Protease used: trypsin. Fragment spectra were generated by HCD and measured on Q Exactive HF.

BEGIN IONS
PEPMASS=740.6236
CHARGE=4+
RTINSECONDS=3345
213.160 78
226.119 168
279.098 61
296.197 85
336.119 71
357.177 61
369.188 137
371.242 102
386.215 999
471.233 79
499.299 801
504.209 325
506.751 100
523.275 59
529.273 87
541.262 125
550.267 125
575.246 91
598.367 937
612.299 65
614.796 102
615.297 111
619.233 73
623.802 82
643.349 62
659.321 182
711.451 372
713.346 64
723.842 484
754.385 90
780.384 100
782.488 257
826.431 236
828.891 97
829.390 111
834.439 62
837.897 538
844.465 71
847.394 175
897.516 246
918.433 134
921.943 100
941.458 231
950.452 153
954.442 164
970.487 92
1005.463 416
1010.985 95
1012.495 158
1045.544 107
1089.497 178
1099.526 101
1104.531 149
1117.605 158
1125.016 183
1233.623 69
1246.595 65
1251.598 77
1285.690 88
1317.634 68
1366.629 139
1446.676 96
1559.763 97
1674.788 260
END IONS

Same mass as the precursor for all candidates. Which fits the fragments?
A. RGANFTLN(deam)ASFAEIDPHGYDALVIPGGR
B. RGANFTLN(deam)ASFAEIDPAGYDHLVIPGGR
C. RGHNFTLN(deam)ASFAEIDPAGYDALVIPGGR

Result: C, RGHNFTLN(deam)ASFAEIDPAGYDALVIPGGR. Tally of matched b and y ions: 12 for A, 6 for B and 33 for C.

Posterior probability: 99%
Annotated peaks: LV internal 213.160; PAG internal 226.119; YD internal 279.098; GYD internal 336.119; b6++ 357.177; y4-NH3 369.188; y4 386.215; b8++ 471.233; y5 499.299; PAGYD internal 504.209; b9++ 506.751; b10-H2O++ 541.262; b10++ 550.267; PAGYDA internal 575.246; y6 598.367; b5 612.299; b11-H2O++ 614.796; b11-H2O++ iso1 615.297; b11++ 623.802; y13++ 643.349; b12++ 659.321; y7 711.451; b6 713.346; b13++ 723.842; b14++ 780.384; y8 782.488; b7 826.431; b15-H2O++ 828.891; b15-NH3++ 829.390; b15++ 837.897; y9 897.516; b17++ 921.943; b8 941.458; b18++ 950.452; b9 1012.495; b20++ 1089.497; b10 1099.526; y11 1117.605; b21++ 1125.016; b11 1246.595; y13 1285.690; b12 1317.634; b13 1446.676; b14 1559.763; b15 1674.788